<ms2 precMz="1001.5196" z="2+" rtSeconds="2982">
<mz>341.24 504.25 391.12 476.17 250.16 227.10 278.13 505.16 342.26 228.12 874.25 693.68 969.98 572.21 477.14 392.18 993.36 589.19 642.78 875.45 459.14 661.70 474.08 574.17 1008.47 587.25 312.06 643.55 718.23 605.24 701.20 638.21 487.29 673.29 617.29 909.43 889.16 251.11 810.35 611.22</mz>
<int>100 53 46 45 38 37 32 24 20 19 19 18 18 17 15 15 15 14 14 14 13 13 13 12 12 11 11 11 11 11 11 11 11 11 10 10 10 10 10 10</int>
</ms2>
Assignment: LLNYITPDVVHVM[Oxidation]MQGR (favoured); or LLNYITPDVVHVMM[Oxidation]QGR (outside chance)
These differ only in where the modification sits.
Species: Bacillus subtilis
Neutral mass: 2001.025 Da
Ion assignments for the first candidate: b2 = 227.10; b3 = 341.24; y4-NH3 = 474.08; a4 = 476.17; b4-NH3 or y8++ = 487.29; b4 = 504.25; b4 M+1 = 505.16; a5 = 589.19; b5 = 617.29; y5 = 638.21; y11++ = 642.78; b6-NH3 = 701.20; b6 = 718.23; y7 = 874.25

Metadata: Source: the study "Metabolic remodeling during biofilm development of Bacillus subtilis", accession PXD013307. The sample under study is from Bacillus subtilis subsp. subtilis NCIB 3610 = ATCC 6051 = DSM 10. Sample details: strain: NCIB 3610; material: pellicle biofilm cells; time: 32 h. The digestion used trypsin. MS/MS fragmentation: HCD. The fragment scans are low resolution (about ±0.5 m/z).